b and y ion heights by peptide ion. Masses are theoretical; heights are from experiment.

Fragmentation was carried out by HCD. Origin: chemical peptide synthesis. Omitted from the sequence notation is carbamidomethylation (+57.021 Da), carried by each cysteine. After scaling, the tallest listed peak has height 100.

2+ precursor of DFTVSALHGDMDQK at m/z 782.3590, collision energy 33
m/z = 147.113, rel = 18, assignment = y1
m/z = 263.103, rel = 64, assignment = b2
m/z = 275.171, rel = 34, assignment = y2
m/z = 364.150, rel = 65, assignment = b3
m/z = 390.198, rel = 9, assignment = y3
m/z = 415.677, rel = 9, assignment = y7 2+
m/z = 463.219, rel = 6, assignment = b4
m/z = 507.737, rel = 5, assignment = y9 2+
m/z = 521.239, rel = 21, assignment = y4
m/z = 522.243, rel = 5, assignment = b10 2+
m/z = 550.251, rel = 4, assignment = b5
m/z = 551.253, rel = 16, assignment = y10 2+
m/z = 600.788, rel = 7, assignment = y11 2+
m/z = 621.288, rel = 3, assignment = b6
m/z = 636.266, rel = 9, assignment = y5
m/z = 651.311, rel = 13, assignment = y12 2+
m/z = 693.287, rel = 69, assignment = y6
m/z = 724.846, rel = 3, assignment = y13 2+
m/z = 734.372, rel = 4, assignment = b7
m/z = 830.346, rel = 86, assignment = y7
m/z = 871.431, rel = 8, assignment = b8
m/z = 943.430, rel = 44, assignment = y8
m/z = 1014.467, rel = 30, assignment = y9
m/z = 1043.479, rel = 10, assignment = b10
m/z = 1101.499, rel = 100, assignment = y10
m/z = 1174.520, rel = 5, assignment = b11
m/z = 1200.568, rel = 42, assignment = y11
m/z = 1289.547, rel = 34, assignment = b12
m/z = 1301.615, rel = 20, assignment = y12
m/z = 1417.605, rel = 7, assignment = b13

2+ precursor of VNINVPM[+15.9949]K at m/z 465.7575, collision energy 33
m/z = 147.113, rel = 30, assignment = y1
m/z = 214.119, rel = 42, assignment = b2
m/z = 294.148, rel = 8, assignment = y2
m/z = 327.203, rel = 36, assignment = b3
m/z = 391.201, rel = 100, assignment = y3
m/z = 441.246, rel = 4, assignment = b4
m/z = 490.269, rel = 14, assignment = y4
m/z = 540.314, rel = 9, assignment = b5
m/z = 604.312, rel = 16, assignment = y5
m/z = 831.439, rel = 36, assignment = y7

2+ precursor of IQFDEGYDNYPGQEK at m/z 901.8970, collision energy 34
m/z = 147.113, rel = 4, assignment = y1
m/z = 242.150, rel = 38, assignment = b2
m/z = 276.155, rel = 5, assignment = y2
m/z = 389.218, rel = 2, assignment = b3
m/z = 404.214, rel = 2, assignment = y3
m/z = 461.235, rel = 7, assignment = y4
m/z = 558.288, rel = 100, assignment = y5
m/z = 721.352, rel = 13, assignment = y6
m/z = 835.394, rel = 10, assignment = y7
m/z = 950.421, rel = 13, assignment = y8
m/z = 1113.485, rel = 5, assignment = y9
m/z = 1170.506, rel = 14, assignment = y10
m/z = 1299.549, rel = 7, assignment = y11
m/z = 1414.576, rel = 8, assignment = y12
m/z = 1561.644, rel = 13, assignment = y13

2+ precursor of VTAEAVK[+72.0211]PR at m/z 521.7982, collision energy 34
m/z = 175.119, rel = 32, assignment = y1
m/z = 201.123, rel = 28, assignment = b2
m/z = 272.172, rel = 32, assignment = y2
m/z = 286.182, rel = 3, assignment = y4 2+
m/z = 472.288, rel = 32, assignment = y3
m/z = 571.309, rel = 5, assignment = b6
m/z = 571.356, rel = 35, assignment = y4
m/z = 642.393, rel = 56, assignment = y5
m/z = 771.425, rel = 48, assignment = b7
m/z = 771.436, rel = 48, assignment = y6
m/z = 842.473, rel = 100, assignment = y7
m/z = 943.521, rel = 23, assignment = y8

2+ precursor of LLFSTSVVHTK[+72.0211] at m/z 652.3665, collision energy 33
m/z = 110.071, rel = 19, assignment = imm(H)
m/z = 219.134, rel = 5, assignment = y1
m/z = 227.175, rel = 100, assignment = b2
m/z = 320.182, rel = 15, assignment = y2
m/z = 457.241, rel = 49, assignment = y3
m/z = 556.309, rel = 20, assignment = y4
m/z = 655.377, rel = 10, assignment = y5
m/z = 742.409, rel = 25, assignment = y6
m/z = 843.457, rel = 32, assignment = y7
m/z = 930.489, rel = 43, assignment = y8
m/z = 1077.557, rel = 47, assignment = y9

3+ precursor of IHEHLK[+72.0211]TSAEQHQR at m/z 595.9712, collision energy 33
m/z = 175.119, rel = 25, assignment = y1
m/z = 251.150, rel = 97, assignment = b2
m/z = 303.178, rel = 34, assignment = y2
m/z = 380.193, rel = 58, assignment = b3
m/z = 384.691, rel = 19, assignment = y6 2+
m/z = 415.730, rel = 32, assignment = b6 2+
m/z = 440.236, rel = 43, assignment = y3
m/z = 466.253, rel = 14, assignment = b7 2+
m/z = 517.252, rel = 31, assignment = b4
m/z = 568.295, rel = 57, assignment = y4
m/z = 630.336, rel = 27, assignment = b5
m/z = 635.331, rel = 19, assignment = y10 2+
m/z = 697.338, rel = 61, assignment = y5
m/z = 703.860, rel = 52, assignment = y11 2+
m/z = 768.375, rel = 92, assignment = y6
m/z = 768.382, rel = 92, assignment = y12 2+
m/z = 836.911, rel = 24, assignment = y13 2+
m/z = 855.407, rel = 71, assignment = y7
m/z = 956.454, rel = 100, assignment = y8
m/z = 1156.571, rel = 36, assignment = y9
m/z = 1269.655, rel = 16, assignment = y10

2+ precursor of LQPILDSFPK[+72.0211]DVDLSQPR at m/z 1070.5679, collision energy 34
m/z = 175.119, rel = 100, assignment = y1
m/z = 242.150, rel = 19, assignment = b2
m/z = 272.172, rel = 20, assignment = y2
m/z = 339.203, rel = 61, assignment = b3
m/z = 452.287, rel = 100, assignment = b4
m/z = 565.371, rel = 34, assignment = b5
m/z = 680.398, rel = 55, assignment = b6
m/z = 767.430, rel = 18, assignment = b7
m/z = 929.469, rel = 29, assignment = y8

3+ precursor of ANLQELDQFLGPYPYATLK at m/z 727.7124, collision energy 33
m/z = 147.113, rel = 43, assignment = y1
m/z = 186.087, rel = 14, assignment = b2
m/z = 260.197, rel = 19, assignment = y2
m/z = 299.171, rel = 13, assignment = b3
m/z = 427.230, rel = 9, assignment = b4
m/z = 556.273, rel = 11, assignment = b5
m/z = 692.398, rel = 100, assignment = y6
m/z = 855.461, rel = 13, assignment = y7
m/z = 952.514, rel = 34, assignment = y8
m/z = 1009.535, rel = 83, assignment = y9
m/z = 1059.510, rel = 11, assignment = b9

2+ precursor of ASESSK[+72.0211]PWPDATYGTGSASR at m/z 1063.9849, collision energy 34
m/z = 159.076, rel = 3, assignment = b2
m/z = 175.119, rel = 12, assignment = y1
m/z = 375.151, rel = 9, assignment = b4
m/z = 477.242, rel = 6, assignment = y5
m/z = 635.311, rel = 9, assignment = y7
m/z = 684.813, rel = 4, assignment = y13 2+
m/z = 798.374, rel = 11, assignment = y8
m/z = 899.422, rel = 6, assignment = y9
m/z = 970.459, rel = 30, assignment = y10
m/z = 1182.539, rel = 68, assignment = y12
m/z = 1368.618, rel = 7, assignment = y13
m/z = 1465.671, rel = 100, assignment = y14

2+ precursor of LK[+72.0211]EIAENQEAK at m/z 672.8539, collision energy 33
m/z = 147.113, rel = 24, assignment = y1
m/z = 218.150, rel = 9, assignment = y2
m/z = 314.207, rel = 54, assignment = b2
m/z = 443.250, rel = 88, assignment = b3
m/z = 475.251, rel = 6, assignment = y4
m/z = 564.283, rel = 7, assignment = b9 2+
m/z = 589.294, rel = 33, assignment = y5
m/z = 616.312, rel = 13, assignment = y10 2+
m/z = 718.337, rel = 23, assignment = y6
m/z = 789.374, rel = 60, assignment = y7
m/z = 870.457, rel = 7, assignment = b7
m/z = 902.458, rel = 50, assignment = y8
m/z = 1031.500, rel = 100, assignment = y9
m/z = 1231.616, rel = 8, assignment = y10

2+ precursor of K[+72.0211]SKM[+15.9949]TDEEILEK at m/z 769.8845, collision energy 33
m/z = 147.113, rel = 64, assignment = y1
m/z = 276.155, rel = 49, assignment = y2
m/z = 389.239, rel = 30, assignment = y3
m/z = 502.324, rel = 13, assignment = y4
m/z = 519.226, rel = 13, assignment = b8 2+
m/z = 562.263, rel = 4, assignment = y9 2+
m/z = 631.366, rel = 8, assignment = y5
m/z = 779.360, rel = 5, assignment = b6
m/z = 908.403, rel = 13, assignment = b7
m/z = 1037.446, rel = 100, assignment = b8
m/z = 1123.519, rel = 12, assignment = y9
m/z = 1150.530, rel = 62, assignment = b9
m/z = 1251.614, rel = 7, assignment = y10
m/z = 1263.614, rel = 40, assignment = b10
m/z = 1392.656, rel = 39, assignment = b11